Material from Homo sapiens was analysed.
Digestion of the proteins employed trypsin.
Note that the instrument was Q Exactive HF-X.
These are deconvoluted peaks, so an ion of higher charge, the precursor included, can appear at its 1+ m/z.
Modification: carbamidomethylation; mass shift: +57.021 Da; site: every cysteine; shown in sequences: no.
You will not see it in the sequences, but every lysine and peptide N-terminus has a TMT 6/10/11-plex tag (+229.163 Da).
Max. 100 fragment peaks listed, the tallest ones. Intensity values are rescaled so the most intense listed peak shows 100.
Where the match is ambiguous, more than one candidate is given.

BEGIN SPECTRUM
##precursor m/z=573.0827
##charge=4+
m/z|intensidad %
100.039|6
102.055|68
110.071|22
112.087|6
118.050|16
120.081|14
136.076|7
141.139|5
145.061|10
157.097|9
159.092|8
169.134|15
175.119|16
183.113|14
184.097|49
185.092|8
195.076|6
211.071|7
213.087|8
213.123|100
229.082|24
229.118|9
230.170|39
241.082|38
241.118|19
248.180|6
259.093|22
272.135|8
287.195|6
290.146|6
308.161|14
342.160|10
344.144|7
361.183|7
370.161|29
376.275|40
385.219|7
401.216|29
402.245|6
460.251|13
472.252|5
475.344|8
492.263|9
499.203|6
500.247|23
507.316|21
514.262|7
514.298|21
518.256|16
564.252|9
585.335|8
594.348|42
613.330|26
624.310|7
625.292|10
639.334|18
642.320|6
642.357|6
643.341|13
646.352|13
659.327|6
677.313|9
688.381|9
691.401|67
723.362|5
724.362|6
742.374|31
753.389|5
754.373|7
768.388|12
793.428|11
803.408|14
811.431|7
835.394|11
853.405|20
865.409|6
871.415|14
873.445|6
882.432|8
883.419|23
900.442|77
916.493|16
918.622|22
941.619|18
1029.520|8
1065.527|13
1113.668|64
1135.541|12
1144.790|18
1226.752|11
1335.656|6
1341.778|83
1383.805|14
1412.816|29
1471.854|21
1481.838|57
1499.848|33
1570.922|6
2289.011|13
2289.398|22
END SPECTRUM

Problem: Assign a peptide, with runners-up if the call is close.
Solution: GPSLKGDLDASVPSMK
Estimated probability: 0.99
Alternative assignments: none in contention

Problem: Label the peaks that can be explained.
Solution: {"whole tag": 230.170, "b1": 287.195, "internal-DLD": 344.144, "y1": 376.275, "y2": 507.316, "y3": 594.348, "y4": 691.401, "b5": 941.619, "b7": 1113.668, "b8": 1226.752, "b9": 1341.778, "b10": 1412.816, "a11": 1471.854, "b11-H2O": 1481.838, "b11": 1499.848}

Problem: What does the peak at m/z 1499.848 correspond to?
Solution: It is b11 at m/z 1499.848: the first 11 residues (GPSLKGDLDAS), charge 1+.

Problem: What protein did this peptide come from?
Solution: Neuroblast differentiation-associated protein AHNAK (AHNAK, Q09666), residues 5308 to 5323.